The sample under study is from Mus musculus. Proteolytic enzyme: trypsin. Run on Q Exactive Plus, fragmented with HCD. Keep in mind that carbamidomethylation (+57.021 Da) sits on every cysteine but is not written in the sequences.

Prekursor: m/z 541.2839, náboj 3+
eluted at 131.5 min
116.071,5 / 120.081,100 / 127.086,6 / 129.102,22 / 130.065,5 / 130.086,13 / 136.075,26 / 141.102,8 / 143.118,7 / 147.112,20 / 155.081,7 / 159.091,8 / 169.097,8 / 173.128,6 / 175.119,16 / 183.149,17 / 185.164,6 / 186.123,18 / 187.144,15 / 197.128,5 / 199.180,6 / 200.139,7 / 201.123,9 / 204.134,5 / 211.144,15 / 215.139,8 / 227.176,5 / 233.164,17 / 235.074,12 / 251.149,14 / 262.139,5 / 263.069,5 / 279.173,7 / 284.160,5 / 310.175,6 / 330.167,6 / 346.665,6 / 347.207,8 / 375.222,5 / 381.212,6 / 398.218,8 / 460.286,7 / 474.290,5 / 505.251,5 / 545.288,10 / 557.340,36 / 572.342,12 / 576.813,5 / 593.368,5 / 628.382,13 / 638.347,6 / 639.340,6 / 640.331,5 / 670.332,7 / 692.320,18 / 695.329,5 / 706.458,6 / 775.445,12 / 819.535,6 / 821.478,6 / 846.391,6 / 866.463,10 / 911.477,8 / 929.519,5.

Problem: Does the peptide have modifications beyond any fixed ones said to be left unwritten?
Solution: No, nothing to report.

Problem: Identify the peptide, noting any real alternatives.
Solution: HINSAFMTFVVLDK (98%)

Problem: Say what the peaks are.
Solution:
120.081  immonium F
129.102  y1-18
130.086  y1-17
147.112  y1
251.149  b2
262.139  y2
375.222  y3
474.290  y4
505.251  b5-18
576.813  y10-18^2
670.332  b6
821.478  y7
Likely interfering peptide: LHFFM(ox)PGFAPLTAR (3+), giving y1 175.119, b3 398.218, y4 460.286, b4 545.288, y5 557.340, b5 692.320, y7 775.445, b7 846.391, y9 929.519